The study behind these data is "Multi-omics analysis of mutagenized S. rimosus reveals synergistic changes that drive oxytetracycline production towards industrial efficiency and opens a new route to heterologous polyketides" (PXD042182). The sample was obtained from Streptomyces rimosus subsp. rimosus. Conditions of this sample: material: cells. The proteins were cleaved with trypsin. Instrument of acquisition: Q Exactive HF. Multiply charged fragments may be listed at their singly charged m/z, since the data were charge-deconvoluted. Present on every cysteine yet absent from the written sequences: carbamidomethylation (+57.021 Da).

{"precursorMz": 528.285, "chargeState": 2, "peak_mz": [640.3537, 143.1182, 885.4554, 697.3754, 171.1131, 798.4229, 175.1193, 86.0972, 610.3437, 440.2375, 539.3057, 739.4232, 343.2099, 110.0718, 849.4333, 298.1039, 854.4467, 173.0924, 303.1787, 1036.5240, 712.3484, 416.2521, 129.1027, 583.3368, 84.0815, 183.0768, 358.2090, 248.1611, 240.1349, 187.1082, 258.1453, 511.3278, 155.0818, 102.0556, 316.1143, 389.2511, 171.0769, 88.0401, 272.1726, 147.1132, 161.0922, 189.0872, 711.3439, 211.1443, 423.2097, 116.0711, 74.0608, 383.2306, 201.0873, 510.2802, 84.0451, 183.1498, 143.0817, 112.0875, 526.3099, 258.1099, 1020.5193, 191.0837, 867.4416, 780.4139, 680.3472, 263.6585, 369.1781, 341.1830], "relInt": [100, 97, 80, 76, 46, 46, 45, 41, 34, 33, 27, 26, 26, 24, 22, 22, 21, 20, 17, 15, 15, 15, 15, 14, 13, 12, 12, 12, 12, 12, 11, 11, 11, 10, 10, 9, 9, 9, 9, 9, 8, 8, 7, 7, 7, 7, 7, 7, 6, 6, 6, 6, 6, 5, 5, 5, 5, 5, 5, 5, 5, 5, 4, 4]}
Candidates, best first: {"GLSTSAVHQR": "secure"}
Modifications: none
Monoisotopic mass: 1054.5520 Da
Explained intensity: 55%
Bonds covered: 8 of 9
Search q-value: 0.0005
Measured neutral mass: 1054.555 Da
Cleavage: one end was not made by the enzyme
Stretches of unproven order: G1-L2
Assigned peaks: 74.0608: imm(T), 84.0451: imm(Q-NH3), 86.0972: imm(L/I), 110.0718: imm(H), 112.0875: imm(R-NH3), 143.1182: a2, 161.0922: int ST-CO, 171.0769: int ST-H2O, 171.1131: b2, 175.1193: y1, 189.0872: int ST, 240.1349: b3-H2O, 258.1453: b3, 303.1787: y2, 341.1830: b4-H2O, 423.2097: y3-NH3, 440.2375: y3, 539.3057: y4, 610.3437: y5, 680.3472: y6-NH3, 697.3754: y6, 780.4139: y7-H2O, 798.4229: y7, 867.4416: y8-H2O, 885.4554: y8